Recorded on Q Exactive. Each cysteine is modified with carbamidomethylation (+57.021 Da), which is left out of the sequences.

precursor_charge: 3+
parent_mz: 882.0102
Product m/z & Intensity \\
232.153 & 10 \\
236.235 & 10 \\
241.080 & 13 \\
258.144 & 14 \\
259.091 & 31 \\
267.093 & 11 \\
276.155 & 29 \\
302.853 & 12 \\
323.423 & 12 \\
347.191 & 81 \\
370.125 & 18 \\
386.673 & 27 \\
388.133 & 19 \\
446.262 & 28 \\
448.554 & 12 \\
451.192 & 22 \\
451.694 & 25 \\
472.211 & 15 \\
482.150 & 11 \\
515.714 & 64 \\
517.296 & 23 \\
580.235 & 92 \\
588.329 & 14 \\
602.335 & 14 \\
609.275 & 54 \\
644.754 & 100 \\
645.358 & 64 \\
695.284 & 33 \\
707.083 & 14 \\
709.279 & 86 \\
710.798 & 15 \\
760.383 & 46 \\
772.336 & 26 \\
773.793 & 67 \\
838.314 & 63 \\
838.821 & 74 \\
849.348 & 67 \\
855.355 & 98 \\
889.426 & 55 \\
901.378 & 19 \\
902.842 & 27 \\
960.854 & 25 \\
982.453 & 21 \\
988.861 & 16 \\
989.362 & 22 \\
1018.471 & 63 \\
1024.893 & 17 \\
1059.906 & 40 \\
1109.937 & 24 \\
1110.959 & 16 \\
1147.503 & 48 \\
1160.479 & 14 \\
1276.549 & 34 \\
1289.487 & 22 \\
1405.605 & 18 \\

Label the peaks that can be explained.
ion	m/z
y2 +EK	276.155
y3 +A	347.191
y4 +V	446.262
y5 +A	517.296
y6 +A	588.329
y7 +G	645.358
y8 +D	760.383
y9 +E	889.426
y10 +E	1018.471
y11 +E	1147.503
y12 +E	1276.549
y13 +E	1405.605
b4	472.211
b5 +H	609.275
y2-H2O	258.144
p-H3PO4³⁺	849.348
internal EEE-H2O	370.125
internal EEE	388.133

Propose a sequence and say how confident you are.
  GREEHY[+79.9663]EEEEEEEEDGAAVAEK (0.99)

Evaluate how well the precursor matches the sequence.
By calculation the m/z is 882.0117, which means an error of -1.7 ppm.